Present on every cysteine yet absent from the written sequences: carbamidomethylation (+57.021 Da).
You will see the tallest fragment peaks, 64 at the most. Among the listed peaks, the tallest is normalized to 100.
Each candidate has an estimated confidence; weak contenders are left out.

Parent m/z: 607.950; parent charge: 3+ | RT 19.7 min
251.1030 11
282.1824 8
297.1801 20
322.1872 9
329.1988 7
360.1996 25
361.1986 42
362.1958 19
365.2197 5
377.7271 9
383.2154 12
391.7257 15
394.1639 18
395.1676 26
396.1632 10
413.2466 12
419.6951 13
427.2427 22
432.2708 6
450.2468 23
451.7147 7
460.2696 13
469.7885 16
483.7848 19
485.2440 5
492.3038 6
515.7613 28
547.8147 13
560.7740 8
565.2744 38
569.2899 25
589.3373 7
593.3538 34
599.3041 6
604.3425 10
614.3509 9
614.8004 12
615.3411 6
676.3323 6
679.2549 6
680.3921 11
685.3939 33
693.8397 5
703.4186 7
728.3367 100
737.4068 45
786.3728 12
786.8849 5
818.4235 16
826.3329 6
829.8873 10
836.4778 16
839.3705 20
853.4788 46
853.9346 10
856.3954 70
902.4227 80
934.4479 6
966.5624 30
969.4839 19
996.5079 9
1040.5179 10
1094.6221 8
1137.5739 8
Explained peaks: {"y3 +AHR": 383.2154, "y5 +PI": 593.3538, "y5++": 297.1801, "y6 +S": 680.3921, "y7 +G": 737.4068, "y8 +V": 836.4778, "y9 +C": 996.5079, "y12++ +QDF": 693.8397, "y14++ +GQ": 786.3728, "y15++ +S": 829.8873, "b2 +YS": 251.1030, "b7": 826.3329, "y7-H2O++": 360.1996}
Leading candidate: YSGQQDFCVGSPIAHR
Posterior probability: 99%
Not ruled out: n/a
Modified residues: only the fixed ones
Chemical formula: C78H116N24O25S
Theoretical neutral mass: 1820.8264 Da
Bond coverage: 9 of 15
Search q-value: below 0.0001
Protein: Non-ribosomal peptide synthetase/polyketide synthase (MXAN_3779, Q1D5W2)
Location: 4549-4564
Precursor neutral mass: 1820.828 Da
Probable second peptide in the scan: KKEEVAPALQYDQFR, charge 3, m/z 607.99; its peaks: y2 322.1872, y3 450.2468, y4 565.2744, b5 614.3509, b6 685.3939, y5 728.3367, b8 853.4788, y6 856.3954, b9 966.5624, y7 969.4839, y8 1040.5179, b10 1094.6221, y9 1137.5739

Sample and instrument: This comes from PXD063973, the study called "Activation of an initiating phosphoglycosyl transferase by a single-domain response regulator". Biological source: Myxococcus xanthus DK 1622. The sample: strain: DK1622 background; material: cells. Proteins were subjected to digestion with trypsin. Instrument = Orbitrap Exploris 480; fragmentation = HCD.